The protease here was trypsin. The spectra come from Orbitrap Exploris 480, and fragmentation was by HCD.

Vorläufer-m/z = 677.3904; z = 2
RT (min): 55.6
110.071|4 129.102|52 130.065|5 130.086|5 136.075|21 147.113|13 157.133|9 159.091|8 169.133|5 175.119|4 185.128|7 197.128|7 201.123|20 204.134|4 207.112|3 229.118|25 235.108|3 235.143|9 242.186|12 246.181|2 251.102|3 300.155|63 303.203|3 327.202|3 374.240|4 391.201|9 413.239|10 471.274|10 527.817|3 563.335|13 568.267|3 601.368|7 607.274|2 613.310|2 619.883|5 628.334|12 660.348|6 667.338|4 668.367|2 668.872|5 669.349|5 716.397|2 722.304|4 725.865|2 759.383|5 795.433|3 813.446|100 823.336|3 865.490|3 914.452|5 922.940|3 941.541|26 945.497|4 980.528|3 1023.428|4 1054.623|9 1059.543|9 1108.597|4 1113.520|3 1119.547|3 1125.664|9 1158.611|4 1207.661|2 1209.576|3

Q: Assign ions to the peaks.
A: 147.113 = y1 +K, 246.181 = y2 +V, 303.203 = y3 +G, 374.240 = y4 +A, 601.368 = y6 +VQ, 716.397 = y7 +D, 813.446 = y8 +P, 941.541 = y9 +K, 471.274 = y9^2+, 1054.623 = y10 +L, 527.817 = y10^2+, 1125.664 = y11 +A, 563.335 = y11^2+, 619.883 = y12^2+ +I, 229.118 = b2 +DI, 300.155 = b3 +A, 413.239 = b4 +L, 1108.597 = b11, 1207.661 = b12 +V, 129.102 = y1-18, 130.086 = y1-17, 795.433 = y8-18, 201.123 = a2, 668.872 = precursor-17^2+, 157.133 = internal-IA-28, 185.128 = internal-IA, 242.186 = internal-LK

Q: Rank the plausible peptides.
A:
* DIALKPDVQAGVK 0.99

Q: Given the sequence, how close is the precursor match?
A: The calculated m/z is 677.3905, so the error is -0.1 ppm.